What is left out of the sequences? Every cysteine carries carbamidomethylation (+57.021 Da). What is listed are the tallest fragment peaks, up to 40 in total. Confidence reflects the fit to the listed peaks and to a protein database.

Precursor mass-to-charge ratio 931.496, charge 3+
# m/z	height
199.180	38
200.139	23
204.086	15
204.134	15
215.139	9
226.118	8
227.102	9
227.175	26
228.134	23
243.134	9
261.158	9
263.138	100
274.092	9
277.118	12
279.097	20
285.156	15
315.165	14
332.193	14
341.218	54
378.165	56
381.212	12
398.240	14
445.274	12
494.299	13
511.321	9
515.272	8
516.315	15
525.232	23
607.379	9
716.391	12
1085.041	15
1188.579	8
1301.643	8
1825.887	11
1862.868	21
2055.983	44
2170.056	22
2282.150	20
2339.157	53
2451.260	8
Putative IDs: not identified
Observed mass: 2791.466 Da

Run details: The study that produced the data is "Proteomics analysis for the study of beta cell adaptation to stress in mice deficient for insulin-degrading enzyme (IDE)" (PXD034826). The specimen is from Mus musculus. Sample details: strain: NOD; material: pancreatic islets. Digestion was done with trypsin. Spectrometer: timsTOF. Multiply charged fragments may be listed at their singly charged m/z, since the data were charge-deconvoluted.